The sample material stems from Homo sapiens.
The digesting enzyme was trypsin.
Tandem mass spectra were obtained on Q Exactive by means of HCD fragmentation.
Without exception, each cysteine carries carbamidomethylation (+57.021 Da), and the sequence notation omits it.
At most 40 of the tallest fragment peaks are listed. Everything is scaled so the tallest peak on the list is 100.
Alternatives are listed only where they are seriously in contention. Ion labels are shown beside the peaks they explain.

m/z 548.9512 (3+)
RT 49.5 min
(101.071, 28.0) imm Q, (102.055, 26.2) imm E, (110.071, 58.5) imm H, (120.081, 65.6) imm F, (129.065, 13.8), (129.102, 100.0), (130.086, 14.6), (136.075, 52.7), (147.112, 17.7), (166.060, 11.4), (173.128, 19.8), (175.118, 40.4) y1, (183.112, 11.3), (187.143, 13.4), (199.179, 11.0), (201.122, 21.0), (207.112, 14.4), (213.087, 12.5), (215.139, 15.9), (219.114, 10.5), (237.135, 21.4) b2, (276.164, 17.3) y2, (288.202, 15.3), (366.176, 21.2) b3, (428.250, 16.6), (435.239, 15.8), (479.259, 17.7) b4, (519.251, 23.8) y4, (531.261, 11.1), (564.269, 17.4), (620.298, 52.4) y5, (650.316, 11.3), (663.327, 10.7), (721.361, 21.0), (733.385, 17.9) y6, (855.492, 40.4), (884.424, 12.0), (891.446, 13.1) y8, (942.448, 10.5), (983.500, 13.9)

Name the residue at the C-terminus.
It is arginine (R).

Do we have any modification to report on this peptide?
None to report.

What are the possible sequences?
VHEIFQGTLTNETR
Confidence in the match: secure

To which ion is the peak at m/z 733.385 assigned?
m/z 733.385 is y6: the last 6 residues (LTNETR), charge 1+.

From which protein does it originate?
Ubiquitin carboxyl-terminal hydrolase 12 (USP12, O75317), residues 172 to 185 (shared; other genes: 1).